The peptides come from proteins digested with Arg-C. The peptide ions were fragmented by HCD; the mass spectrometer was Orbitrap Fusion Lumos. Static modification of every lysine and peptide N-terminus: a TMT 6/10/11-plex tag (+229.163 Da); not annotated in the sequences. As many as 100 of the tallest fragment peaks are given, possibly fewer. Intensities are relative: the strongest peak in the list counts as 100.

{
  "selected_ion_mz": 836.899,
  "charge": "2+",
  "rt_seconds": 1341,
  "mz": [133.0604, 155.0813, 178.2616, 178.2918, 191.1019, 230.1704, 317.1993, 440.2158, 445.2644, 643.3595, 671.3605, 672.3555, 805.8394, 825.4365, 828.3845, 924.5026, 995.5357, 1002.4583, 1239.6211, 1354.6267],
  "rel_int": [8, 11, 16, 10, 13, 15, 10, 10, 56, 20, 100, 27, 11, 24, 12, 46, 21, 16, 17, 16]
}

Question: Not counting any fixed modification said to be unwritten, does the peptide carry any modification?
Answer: No modifications to list.

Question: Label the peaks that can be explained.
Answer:
191.1019	y2
317.1993	b1
445.2644	b2
671.3605	b4
825.4365	b6
924.5026	b7
995.5357	b8
1239.6211	b10
1354.6267	b11
643.3595	a4
828.3845	prec-NH3(2+)
155.0813	internal PG
440.2158	internal PGVAD
230.1704	whole tag

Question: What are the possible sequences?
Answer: {"SQPEPGVADEDQTA": 0.99}

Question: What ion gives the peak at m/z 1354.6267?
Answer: Ion: b11. m/z: 1354.6267. Corresponds to the first 11 residues (SQPEPGVADED), charge 1+.

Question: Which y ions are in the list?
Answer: y2.

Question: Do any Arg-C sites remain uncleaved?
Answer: None present.

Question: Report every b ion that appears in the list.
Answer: b1, b2, b4, b6, b7, b8, b10 and b11.